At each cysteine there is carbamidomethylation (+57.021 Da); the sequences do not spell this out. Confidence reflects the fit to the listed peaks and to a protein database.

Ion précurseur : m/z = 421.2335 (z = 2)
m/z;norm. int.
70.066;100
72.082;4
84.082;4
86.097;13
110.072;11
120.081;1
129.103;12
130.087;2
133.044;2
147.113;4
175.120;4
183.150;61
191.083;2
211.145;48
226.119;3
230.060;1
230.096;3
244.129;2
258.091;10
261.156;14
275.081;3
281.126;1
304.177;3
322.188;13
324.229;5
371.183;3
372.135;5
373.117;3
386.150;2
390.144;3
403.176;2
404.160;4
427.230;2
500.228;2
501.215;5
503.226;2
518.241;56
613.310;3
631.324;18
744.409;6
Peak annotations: {"imm(P)": 70.07, "imm(K-NH3)": 84.08, "imm(L/I)": 86.10, "y1-H2O+": 129.10, "y1-NH3+": 130.09, "imm(C(cam))": 133.04, "y1+": 147.11, "a2+": 183.15, "b2+": 211.15, "PC-CO internal": 230.10, "y2-NH3+": 244.13, "PC internal": 258.09, "y2+": 261.16, "CN internal": 275.08, "b3+": 324.23, "PCN internal": 372.14, "y3-H2O+": 403.18, "y3-NH3+": 404.16, "y4-H2O+": 500.23, "y4-NH3+": 501.22, "y4+": 518.24, "y5+": 631.32, "y6+": 744.41}
Peptide matches:
  PLLPCNK [very high, 99%]
Mods: only the fixed ones | Intensity explained: 86% | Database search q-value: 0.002 | Protein: Major membrane protein I (mmpI3, A0ABY3YTV6) | Neutral mass: 840.452 Da | Specificity: one end was not made by the enzyme | Stretches of unproven order: P4-C5

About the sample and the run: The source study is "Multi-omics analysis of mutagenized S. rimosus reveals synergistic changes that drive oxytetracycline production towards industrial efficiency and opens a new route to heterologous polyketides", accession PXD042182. The sample was sourced from Streptomyces rimosus subsp. rimosus. The sample: material: cells. The digest was prepared with trypsin. The instrument used was Q Exactive HF. Multiply charged fragments may be listed at their singly charged m/z, since the data were charge-deconvoluted.